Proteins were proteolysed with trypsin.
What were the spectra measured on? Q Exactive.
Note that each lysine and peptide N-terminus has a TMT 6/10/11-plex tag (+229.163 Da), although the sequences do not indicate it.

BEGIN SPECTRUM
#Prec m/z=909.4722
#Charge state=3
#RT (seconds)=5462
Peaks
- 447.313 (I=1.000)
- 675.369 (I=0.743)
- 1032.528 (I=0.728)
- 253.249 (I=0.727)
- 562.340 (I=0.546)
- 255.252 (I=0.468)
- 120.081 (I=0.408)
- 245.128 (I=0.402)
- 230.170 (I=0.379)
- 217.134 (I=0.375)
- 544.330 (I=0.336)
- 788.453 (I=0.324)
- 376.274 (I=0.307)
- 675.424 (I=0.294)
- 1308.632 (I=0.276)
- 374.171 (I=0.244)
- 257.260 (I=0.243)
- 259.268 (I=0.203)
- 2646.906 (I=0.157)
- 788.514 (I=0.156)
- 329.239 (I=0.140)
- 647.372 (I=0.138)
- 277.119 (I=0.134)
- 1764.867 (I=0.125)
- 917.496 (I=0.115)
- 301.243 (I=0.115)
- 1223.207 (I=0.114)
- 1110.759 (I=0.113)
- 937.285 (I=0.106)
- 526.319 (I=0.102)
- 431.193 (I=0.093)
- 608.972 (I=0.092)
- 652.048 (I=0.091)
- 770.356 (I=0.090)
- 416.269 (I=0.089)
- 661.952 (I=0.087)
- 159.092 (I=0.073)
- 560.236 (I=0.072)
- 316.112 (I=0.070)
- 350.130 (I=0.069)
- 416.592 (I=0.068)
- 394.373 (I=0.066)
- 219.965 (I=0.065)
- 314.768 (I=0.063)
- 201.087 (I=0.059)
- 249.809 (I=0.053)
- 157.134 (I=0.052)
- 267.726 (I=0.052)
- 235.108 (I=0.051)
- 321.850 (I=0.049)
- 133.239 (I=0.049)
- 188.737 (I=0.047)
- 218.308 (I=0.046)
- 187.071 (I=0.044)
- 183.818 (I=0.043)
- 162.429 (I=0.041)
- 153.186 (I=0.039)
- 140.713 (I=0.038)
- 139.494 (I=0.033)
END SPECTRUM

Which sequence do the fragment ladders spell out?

At charge 3+, a precursor m/z of 909.4722 gives a neutral mass of 2725.395 Da.

The y-ion series, read from the C-terminus, with a start of 19.018 (water plus a proton):
y1 376.274: +357.256 = K(+229.16)
y2 447.313: +71.039 = A
y3 562.340: +115.027 = D
y4 675.424: +113.084 = L/I
y5 788.514: +113.090 = L/I
What is left from the last y ion to MH+: 1937.89 = a stretch of undetermined residues

b series, N-terminal residue first, counted from a proton (1.007):
b1 329.239: +328.232 = V with the terminal +229.16
b2 416.269: +87.030 = S
b3 544.330: +128.061 = Q
b4 675.369: +131.039 = M
b5 788.453: +113.084 = L/I
b6 917.496: +129.043 = E
b7 1032.528: +115.032 = D
b9 1308.632: +276.104 = a gap (could be E + F, in either order)

Across the two ladders, b 1308.632 to the complement of y 788.514: 630.26 = a stretch of undetermined residues

These singly charged ions give only part of the sequence: VSQMLED(276.104 Da)(630.26 Da)LLDAK. Each L may be isoleucine.

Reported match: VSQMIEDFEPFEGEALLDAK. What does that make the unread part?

FE accounts for the 276.104 gap (calc. 276.111).
PFEGEA accounts for the 630.26 gap (calc. 630.265).
Total: 2725.393 Da calculated, 2725.395 Da from the precursor.

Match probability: 0.99
Assigned peaks:
m/z 376.274: y1
m/z 447.313: y2
m/z 562.340: y3
m/z 675.424: y4
m/z 788.514: y5
m/z 329.239: b1
m/z 416.269: b2
m/z 544.330: b3
m/z 675.369: b4
m/z 788.453: b5
m/z 917.496: b6
m/z 1032.528: b7
m/z 1308.632: b9
m/z 526.319: b3-H2O
m/z 301.243: a1
m/z 647.372: a4
m/z 187.071: int(EG)
m/z 201.087: int(EA)
m/z 217.134: int(PF-CO)
m/z 245.128: int(PF)
m/z 277.119: int(FE)
m/z 316.112: int(EGE)
m/z 374.171: int(FEP)
m/z 431.193: int(PFEG)
m/z 560.236: int(PFEGE)
m/z 120.081: imm F
m/z 230.170: tag ion